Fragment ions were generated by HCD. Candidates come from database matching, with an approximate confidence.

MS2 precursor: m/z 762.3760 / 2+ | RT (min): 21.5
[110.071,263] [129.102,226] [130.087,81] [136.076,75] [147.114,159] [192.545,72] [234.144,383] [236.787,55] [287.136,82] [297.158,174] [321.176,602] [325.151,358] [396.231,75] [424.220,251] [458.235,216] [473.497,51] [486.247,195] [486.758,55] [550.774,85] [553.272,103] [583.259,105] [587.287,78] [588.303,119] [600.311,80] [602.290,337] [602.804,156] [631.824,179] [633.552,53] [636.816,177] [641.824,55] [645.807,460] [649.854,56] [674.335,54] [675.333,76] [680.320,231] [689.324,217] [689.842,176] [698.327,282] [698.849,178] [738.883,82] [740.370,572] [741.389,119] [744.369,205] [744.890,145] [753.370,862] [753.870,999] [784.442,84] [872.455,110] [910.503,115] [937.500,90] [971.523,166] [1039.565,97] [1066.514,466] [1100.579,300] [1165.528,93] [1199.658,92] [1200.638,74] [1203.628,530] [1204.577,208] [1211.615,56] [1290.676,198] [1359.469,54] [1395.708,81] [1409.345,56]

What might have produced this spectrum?
[Gln->pyro-Glu]-QNVVEVREEHSSK
Probability: 99%

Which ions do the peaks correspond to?
753.870 [precursor-NH3(2+)], 753.370 [precursor-H2O(2+)], 321.176 [y3], 1066.514 [b9], 645.807 [b11(2+)], 234.144 [y2], 325.151 [b3], 602.290 [b10(2+)], 110.071 [imm. H], 424.220 [b4], 680.320 [b12-H2O(2+)], 129.102 [y1-H2O], 689.324 [b12(2+)], 458.235 [y4], 486.247 [y8(2+)], 297.158 [a3], 147.114 [y1], 553.272 [b5], 550.774 [y9(2+)], 130.087 [y1-NH3], 1395.708 [y12-NH3], 600.311 [y10(2+)], 587.287 [y5]

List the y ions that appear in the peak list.
y1, y2, y3, y4, y5, y8, y9 and y10.

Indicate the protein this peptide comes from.
Semenogelin-1 (SEMG1, P04279), residues 221 to 233.

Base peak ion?
Assignment for m/z 753.870: precursor-NH3(2+), i.e. the whole peptide after loss of ammonia.